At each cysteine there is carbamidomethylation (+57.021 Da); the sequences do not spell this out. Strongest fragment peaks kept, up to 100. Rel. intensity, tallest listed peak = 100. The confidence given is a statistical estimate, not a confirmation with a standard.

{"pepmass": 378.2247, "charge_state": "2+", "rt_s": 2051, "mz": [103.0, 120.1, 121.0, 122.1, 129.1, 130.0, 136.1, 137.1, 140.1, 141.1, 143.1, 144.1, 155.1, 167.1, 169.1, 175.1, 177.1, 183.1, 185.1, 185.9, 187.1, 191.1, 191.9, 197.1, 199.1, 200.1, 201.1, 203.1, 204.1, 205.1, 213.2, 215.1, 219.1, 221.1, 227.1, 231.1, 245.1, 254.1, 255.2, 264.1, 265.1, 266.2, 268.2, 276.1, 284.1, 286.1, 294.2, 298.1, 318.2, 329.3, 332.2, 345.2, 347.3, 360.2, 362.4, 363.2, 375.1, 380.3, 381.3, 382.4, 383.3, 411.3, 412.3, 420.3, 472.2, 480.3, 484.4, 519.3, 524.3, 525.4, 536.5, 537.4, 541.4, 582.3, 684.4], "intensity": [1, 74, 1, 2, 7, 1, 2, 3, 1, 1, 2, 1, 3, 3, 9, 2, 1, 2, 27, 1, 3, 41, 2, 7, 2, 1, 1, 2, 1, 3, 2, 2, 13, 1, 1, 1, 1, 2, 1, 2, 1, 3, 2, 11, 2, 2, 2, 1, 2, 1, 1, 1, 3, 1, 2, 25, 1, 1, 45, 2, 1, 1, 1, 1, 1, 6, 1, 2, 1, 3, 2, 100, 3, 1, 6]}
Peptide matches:
#1 AFGVPVR[Label:13C(6)15N(4)] [firm]
Calculated monoisotopic mass: 754.4365 Da | Matched intensity: 76% | Bonds covered: 6 of 6 | Order not fixed by the main ion series: none
What each peak is:
y1+ 185.1
y2+ 284.1
y3+ 381.3
y4+ 480.3
y5+ 537.4
y6+ 684.4
b2+ 219.1
b3+ 276.1
y1-H2O+ 167.1
y2-H2O+ 266.2
y3-H2O+ 363.2
y5-H2O+ 519.3
a2+ 191.1
imm F 120.1
y3+ 13C 382.4

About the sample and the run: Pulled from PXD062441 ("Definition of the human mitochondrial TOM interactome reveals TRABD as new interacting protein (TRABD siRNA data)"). Sample organism: Homo sapiens. Recorded for this sample: strain: HEK293 Flp-In T-REx; material: whole cell lysate; medium: SILAC DMEM high glucose with 10% dialyzed FBS; time: 72 h after siRNA transfection; silac mix: TRABD siRNA versus non-targeting siRNA. Protease used: trypsin. Mass spectrometer: Orbitrap Ascend. Fragmentation method: HCD. Expect fragment mass errors of up to 0.5 m/z.